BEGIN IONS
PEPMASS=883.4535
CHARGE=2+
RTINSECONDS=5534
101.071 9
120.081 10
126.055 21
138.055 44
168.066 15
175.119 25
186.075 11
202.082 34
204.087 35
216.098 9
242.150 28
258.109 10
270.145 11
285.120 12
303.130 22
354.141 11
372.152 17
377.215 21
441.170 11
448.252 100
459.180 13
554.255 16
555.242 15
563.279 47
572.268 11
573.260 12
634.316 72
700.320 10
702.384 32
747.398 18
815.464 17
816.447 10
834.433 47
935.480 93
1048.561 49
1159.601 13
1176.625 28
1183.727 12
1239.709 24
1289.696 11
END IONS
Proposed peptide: SNTSSLQITSIAN(+0.98)ATTR, 99%
Molecular formula: C71H124N22O30
Monoisotopic mass: 1764.8854 Da
Source protein: Hydroxyacyl-coenzyme A dehydrogenase, mitochondrial (HADH, Q16836)
Precursor neutral mass: 1764.892 Da
Identified fragments: 101.071 (Imm-Q), 175.119 (y1+), 202.082 (b2+), 216.098 (int NT), 242.150 (int LQ), 258.109 (int AN(+0.98)A), 285.120 (b3-H2O+), 303.130 (b3+), 372.152 (b4-H2O+), 377.215 (y3+), 448.252 (y4+), 459.180 (b5-H2O+), 563.279 (y5+), 572.268 (b6-H2O+), 634.316 (y6+), 700.320 (b7-H2O+), 747.398 (y7+), 834.433 (y8+), 935.480 (y9+), 1048.561 (y10+), 1159.601 (y11-NH3+), 1176.625 (y11+), 1289.696 (y12+)

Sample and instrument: Sample organism: Homo sapiens. The sample: method: Q Exactive, LC-MS/MS. For these spectra the fragmentation method was HCD.